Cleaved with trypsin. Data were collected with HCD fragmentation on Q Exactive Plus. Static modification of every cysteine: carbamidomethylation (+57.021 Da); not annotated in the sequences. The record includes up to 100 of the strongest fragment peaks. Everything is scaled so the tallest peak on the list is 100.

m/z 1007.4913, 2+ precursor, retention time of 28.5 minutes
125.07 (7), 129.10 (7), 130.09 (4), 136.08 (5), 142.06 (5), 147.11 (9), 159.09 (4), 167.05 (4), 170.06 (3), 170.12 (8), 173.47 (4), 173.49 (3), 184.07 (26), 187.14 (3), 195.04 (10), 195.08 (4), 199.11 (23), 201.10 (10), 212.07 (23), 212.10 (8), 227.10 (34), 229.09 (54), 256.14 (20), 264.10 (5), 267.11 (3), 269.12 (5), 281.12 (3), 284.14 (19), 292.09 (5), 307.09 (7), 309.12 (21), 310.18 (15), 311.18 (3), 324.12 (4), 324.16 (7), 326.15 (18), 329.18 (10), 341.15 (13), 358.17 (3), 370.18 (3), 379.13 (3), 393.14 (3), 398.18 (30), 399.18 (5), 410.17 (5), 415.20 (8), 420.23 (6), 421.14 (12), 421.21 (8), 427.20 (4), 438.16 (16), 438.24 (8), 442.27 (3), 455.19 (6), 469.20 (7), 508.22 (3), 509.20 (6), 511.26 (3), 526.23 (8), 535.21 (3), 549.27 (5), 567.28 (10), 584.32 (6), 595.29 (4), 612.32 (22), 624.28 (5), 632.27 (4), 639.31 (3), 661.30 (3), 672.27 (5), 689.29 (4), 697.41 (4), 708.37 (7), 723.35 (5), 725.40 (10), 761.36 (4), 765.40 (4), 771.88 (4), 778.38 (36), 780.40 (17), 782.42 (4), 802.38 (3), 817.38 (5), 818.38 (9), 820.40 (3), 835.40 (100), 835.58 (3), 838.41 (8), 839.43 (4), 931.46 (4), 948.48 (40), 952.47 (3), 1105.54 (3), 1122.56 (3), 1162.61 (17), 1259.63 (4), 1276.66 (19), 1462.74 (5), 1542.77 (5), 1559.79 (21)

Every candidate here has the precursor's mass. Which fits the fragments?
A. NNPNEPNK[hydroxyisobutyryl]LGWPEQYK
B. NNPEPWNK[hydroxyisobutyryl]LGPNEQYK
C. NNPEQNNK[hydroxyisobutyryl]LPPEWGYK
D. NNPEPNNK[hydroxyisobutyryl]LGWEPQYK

Option B.

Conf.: 90%
Fragment assignments:
129.10 → y1-H2O+
130.09 → y1-NH3+
136.08 → Y immonium
147.11 → y1+
159.09 → W immonium
199.11 → PE-CO internal
201.10 → a2+
212.07 → b2-NH3+
212.10 → NP internal
227.10 → PE internal
229.09 → b2+
256.14 → PW-CO internal
269.12 → GPN internal
284.14 → PW internal
309.12 → b3-NH3+
310.18 → y2+
324.16 → PEP internal
326.15 → b3+
329.18 → NK[hydroxyisobutyryl] internal
341.15 → NPE internal
398.18 → PWN internal
420.23 → y3-H2O+
421.21 → y3-NH3+
427.20 → a4+
438.16 → b4-NH3+
438.24 → y3+
442.27 → NK[hydroxyisobutyryl]L internal
455.19 → b4+
469.20 → PNEQ internal
535.21 → b5-NH3+
549.27 → y4-H2O+
567.28 → y4+
612.32 → PWNK[hydroxyisobutyryl] internal
624.28 → PEPWN internal
632.27 → PNEQY internal
723.35 → y11-NH3++
725.40 → PWNK[hydroxyisobutyryl]L internal
761.36 → y6-NH3+
771.88 → y12-NH3++
778.38 → y6+
780.40 → y12++
782.42 → PWNK[hydroxyisobutyryl]LG internal
817.38 → y7-H2O+
818.38 → y7-NH3+
835.40 → y7+
838.41 → PEPWNK[hydroxyisobutyryl] internal
931.46 → y8-NH3+
948.48 → y8+
1162.61 → y9+
1259.63 → y10-NH3+
1276.66 → y10+
1462.74 → y11+
1542.77 → y12-NH3+
1559.79 → y12+